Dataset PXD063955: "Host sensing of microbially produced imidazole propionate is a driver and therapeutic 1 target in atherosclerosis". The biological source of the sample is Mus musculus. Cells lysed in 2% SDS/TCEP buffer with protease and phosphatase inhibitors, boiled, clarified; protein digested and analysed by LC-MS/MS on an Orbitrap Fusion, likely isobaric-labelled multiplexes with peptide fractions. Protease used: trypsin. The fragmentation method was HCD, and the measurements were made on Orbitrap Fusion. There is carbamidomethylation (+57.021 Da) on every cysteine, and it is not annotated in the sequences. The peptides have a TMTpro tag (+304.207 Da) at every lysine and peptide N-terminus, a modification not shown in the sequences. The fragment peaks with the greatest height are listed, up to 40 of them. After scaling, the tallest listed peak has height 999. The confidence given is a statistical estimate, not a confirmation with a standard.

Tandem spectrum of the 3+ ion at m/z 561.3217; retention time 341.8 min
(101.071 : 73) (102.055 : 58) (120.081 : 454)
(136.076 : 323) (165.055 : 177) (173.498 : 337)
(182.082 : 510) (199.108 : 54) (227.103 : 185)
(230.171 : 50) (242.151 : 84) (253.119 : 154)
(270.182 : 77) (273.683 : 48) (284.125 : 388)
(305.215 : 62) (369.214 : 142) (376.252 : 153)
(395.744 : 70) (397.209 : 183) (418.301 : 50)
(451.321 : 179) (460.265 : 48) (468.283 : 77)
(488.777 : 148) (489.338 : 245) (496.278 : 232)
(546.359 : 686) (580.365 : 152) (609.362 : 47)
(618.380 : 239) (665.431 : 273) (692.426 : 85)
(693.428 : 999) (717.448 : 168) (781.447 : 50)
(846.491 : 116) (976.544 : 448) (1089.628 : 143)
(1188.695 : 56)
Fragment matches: 182.082 y1 +Y, 253.119 y2 +A, 376.252 b1 +A, 489.338 b2 +L, 546.359 b3 +G, 693.428 b4 +F, 976.544 b7 +PEG, 1089.628 b8 +L, 1188.695 b9 +V, 665.431 a4, 199.108 int PE-CO, 227.103 int PE, 242.151 int IQ, 270.182 int GLV, 284.125 int PEG, 397.209 int PEGL, 496.278 int PEGLV, 609.362 int PEGLVI, 101.071 imm Q, 102.055 imm E, 120.081 imm F, 136.076 imm Y, 305.215 whole tag
Putative peptide: ALGFPEGLVIQAY
Probability correct: 0.65
Close rivals: ALGFPEGLVLQAY (0.30)
Leucine and isoleucine cannot be told apart here.
Precursor neutral mass: 1680.943 Da